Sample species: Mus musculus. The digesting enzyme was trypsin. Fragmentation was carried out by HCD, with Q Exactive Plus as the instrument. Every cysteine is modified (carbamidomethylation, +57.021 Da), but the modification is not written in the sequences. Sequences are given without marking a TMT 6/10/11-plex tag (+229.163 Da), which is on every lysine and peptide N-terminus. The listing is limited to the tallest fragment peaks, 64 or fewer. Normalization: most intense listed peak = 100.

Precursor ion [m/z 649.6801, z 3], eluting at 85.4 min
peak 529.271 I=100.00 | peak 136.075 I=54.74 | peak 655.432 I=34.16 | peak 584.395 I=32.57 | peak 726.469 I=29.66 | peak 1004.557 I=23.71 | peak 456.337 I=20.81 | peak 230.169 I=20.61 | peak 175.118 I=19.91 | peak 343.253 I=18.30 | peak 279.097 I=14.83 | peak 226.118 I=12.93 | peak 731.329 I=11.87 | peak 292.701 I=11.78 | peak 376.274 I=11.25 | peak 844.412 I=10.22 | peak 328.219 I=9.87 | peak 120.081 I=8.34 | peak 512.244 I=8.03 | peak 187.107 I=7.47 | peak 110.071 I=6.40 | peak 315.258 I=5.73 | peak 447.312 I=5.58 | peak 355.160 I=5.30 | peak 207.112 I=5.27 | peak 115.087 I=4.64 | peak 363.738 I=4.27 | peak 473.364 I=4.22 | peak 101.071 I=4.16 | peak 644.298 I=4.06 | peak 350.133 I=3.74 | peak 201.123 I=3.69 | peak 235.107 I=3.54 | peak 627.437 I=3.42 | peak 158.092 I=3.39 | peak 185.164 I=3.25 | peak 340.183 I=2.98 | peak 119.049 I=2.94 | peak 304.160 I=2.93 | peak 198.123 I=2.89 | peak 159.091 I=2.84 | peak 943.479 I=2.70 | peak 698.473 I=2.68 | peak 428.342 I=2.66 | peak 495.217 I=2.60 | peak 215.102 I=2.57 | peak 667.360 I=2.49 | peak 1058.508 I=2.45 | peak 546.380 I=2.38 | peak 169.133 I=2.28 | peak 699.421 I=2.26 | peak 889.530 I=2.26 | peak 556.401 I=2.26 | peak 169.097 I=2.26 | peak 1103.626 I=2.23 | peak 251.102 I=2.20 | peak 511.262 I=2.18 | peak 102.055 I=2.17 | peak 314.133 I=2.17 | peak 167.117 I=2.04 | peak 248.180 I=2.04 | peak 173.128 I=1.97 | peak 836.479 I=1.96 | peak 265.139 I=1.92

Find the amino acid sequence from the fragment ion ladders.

For precursor m/z 649.6801 and charge 3+: neutral mass 1946.018 Da.

y series, read from the C-terminus, beginning at water plus a proton (19.018):
y1 175.118: +156.100 = R
y2 304.160: +129.042 = E
y4 529.271: +225.111 = maybe P + Q; order not shown
y5 644.298: +115.027 = D
y6 731.329: +87.031 = S
y7 844.412: +113.083 = L/I
y8 943.479: +99.067 = V
y9 1058.508: +115.029 = D
Going from the last y ion to the whole peptide (MH+): 888.52 = a gap, not read here

Reading from the N-terminal end, the b series starts at a proton (1.007):
b1 343.253: +342.246 = L/I with the terminal +229.16
b2 456.337: +113.084 = L/I
b3 584.395: +128.058 = Q
b4 655.432: +71.037 = A
b5 726.469: +71.037 = A
b6 889.530: +163.061 = Y
b7 1004.557: +115.027 = D
b8 1103.626: +99.069 = V

Combined: LLQAAYDVLSD(225.111 Da)ER. These steps give only the mass of each gap. Any L could be I.

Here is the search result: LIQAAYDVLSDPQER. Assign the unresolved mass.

- PQ: calculated 225.111, observed 225.111
Total: 1946.031 Da calculated, 1946.018 Da from the precursor.

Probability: 0.99
Labelled peaks:
immonium Q 101.071
immonium E 102.055
immonium Y 136.075
y1-NH3+ 158.092
internal LS-CO 173.128
y1+ 175.118
internal DV-CO 187.107
internal PQ-CO 198.123
internal LS 201.123
internal AY-CO 207.112
internal DV 215.102
internal PQ 226.118
tag ion 230.169
internal AY 235.107
internal YD-CO 251.102
y4++ 265.139
internal YD 279.097
y2+ 304.160
a1+ 315.258
b1+ 343.253
internal AYD 350.133
internal PQE 355.160
a2+ 428.342
b2+ 456.337
y4-H2O+ 511.262
y4-NH3+ 512.244
y4+ 529.271
a3+ 556.401
b3+ 584.395
a4+ 627.437
y5+ 644.298
b4+ 655.432
a5+ 698.473
b5+ 726.469
y6+ 731.329
y7+ 844.412
b6+ 889.530
y8+ 943.479
b7+ 1004.557
y9+ 1058.508
b8+ 1103.626